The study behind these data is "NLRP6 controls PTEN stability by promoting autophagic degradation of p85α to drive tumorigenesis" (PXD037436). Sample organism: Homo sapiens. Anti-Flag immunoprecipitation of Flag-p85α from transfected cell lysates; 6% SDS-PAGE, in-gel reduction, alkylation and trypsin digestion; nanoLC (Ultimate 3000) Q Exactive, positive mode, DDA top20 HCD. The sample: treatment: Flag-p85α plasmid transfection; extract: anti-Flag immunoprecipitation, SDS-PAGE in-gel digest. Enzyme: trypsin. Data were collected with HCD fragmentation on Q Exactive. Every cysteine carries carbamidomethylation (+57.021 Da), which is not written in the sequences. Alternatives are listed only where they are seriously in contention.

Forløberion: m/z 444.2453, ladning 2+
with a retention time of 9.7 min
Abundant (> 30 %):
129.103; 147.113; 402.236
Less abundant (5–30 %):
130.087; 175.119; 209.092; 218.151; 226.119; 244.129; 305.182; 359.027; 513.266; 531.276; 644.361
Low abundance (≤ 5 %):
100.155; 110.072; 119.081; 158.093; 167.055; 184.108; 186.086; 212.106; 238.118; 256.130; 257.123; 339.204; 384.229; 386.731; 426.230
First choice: DKIEPSAK
Chance of being right: 0.99
Calculated monoisotopic mass: 886.4760 Da
Error: +0.1 ppm
Share of listed intensity explained: 80%
Cleavages seen: 7 of 7
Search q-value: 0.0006
Protein match: Ataxin-2 (ATXN2, Q99700)
Residues: 834-841
Protein's organism: Homo sapiens
Residues whose order the peaks leave open: none
What each peak is: 129.103 (y1-H2O) | 130.087 (y1-NH3) | 147.113 (y1) | 218.151 (y2) | 226.119 (b2-H2O) | 238.118 (int. PSA-H2O) | 244.129 (b2) | 256.130 (int. PSA) | 305.182 (y3) | 339.204 (b3-H2O) | 384.229 (y4-H2O) | 386.731 (y7^2) | 402.236 (y4) | 513.266 (y5-H2O) | 531.276 (y5) | 644.361 (y6)